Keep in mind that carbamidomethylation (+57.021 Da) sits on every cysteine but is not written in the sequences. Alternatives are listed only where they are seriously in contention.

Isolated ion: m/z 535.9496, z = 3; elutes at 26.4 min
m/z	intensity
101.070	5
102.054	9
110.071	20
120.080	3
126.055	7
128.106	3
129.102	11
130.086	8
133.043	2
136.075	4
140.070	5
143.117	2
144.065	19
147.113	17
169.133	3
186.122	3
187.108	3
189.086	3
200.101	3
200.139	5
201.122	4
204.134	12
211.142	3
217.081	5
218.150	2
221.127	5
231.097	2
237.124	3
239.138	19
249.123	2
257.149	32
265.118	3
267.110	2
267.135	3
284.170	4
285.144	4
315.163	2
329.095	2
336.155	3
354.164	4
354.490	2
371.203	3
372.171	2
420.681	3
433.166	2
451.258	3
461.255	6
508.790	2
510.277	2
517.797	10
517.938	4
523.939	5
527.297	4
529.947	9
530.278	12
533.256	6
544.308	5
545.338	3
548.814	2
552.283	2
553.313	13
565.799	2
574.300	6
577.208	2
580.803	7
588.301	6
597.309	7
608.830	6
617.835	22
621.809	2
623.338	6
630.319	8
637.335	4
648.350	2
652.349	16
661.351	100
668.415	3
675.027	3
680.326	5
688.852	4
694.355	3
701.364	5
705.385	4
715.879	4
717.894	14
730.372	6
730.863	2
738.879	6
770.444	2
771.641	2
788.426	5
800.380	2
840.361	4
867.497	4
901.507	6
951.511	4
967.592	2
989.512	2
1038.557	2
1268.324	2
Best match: [Acetyl]-ELSEALTRHGVSHK
ID confidence: 99%
Molecular formula: C68H112N22O23; Theoretical neutral mass: 1604.8271 Da; Intensity explained: 58%; Species: Homo sapiens; Precursor neutral mass: 1604.827 Da; Residues the ladder does not order: T7-H9, G10-V11
Fragment assignments:
y1+	147.113
y2+	284.170
y3+	371.203
y5+	527.297
y8++	461.255
y9++	517.797
y10++	553.313
y11++	617.835
y12++	661.351
y13++	717.894
b2+	285.144
b3+	372.171
b13++	730.372
y1-H2O+	129.102
y1-NH3+	130.086
y9-H2O++	508.790
y10-H2O++	544.308
y11-H2O++	608.830
y12-H2O++	652.349
b2-H2O+	267.135
b3-H2O+	354.164
a1+	144.065
a2+	257.149
p-H2O+++	529.947
p-NH3+++	530.278
int VS	187.108
int SE-CO	189.086
int LS	201.122
int SE	217.081
Imm-E	102.054
Imm-H	110.071

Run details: The sample originates from Homo sapiens. For digestion, trypsin was used. Note that fragmentation was by HCD.